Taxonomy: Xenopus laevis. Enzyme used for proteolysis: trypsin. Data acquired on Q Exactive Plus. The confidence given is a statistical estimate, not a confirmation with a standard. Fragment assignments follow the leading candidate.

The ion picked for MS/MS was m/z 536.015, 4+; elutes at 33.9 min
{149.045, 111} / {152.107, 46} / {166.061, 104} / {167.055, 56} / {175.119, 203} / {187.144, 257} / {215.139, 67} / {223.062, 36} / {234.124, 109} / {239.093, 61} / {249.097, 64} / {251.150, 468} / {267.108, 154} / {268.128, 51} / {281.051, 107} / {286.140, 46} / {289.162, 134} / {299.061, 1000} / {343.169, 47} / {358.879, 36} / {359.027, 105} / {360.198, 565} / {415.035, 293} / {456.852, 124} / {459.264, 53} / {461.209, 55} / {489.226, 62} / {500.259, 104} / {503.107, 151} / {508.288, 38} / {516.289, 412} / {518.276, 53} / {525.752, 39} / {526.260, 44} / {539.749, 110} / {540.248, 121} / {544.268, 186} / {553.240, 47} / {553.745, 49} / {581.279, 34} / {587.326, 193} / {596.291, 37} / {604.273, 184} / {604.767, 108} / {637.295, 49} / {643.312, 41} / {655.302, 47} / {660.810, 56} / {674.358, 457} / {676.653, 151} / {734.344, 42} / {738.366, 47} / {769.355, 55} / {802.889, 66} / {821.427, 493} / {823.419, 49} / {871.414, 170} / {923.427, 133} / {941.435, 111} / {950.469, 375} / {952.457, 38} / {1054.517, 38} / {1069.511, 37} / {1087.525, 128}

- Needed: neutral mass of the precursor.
  2140.031 Da, found by subtracting 1.00728 from the m/z and multiplying the difference by 4.

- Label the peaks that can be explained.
  y1 (175.119), a2 (187.144), b2 (215.139), int. HE-18 (249.097), int. IH (251.150), int. HE (267.108), y2 (289.162), y3-17 (343.169), y3 (360.198), y4 (459.264), y5 (516.289), y10^2 (544.268), y16^3 (581.279), y6 (587.326), b11^2 (596.291), b12^2 (660.810), y7 (674.358), y19^3 (676.653), b13^2 (734.344), y14^2 (738.366), b14-17^2 (769.355), y15^2 (802.889), y8 (821.427), y16^2 (871.414), b9-18 (923.427), b9 (941.435), y9 (950.469), b10 (1054.517), y10-18 (1069.511), y10 (1087.525)

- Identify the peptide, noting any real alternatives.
  LTGQHETSSIHEFSAGVANR
Reliability: near certain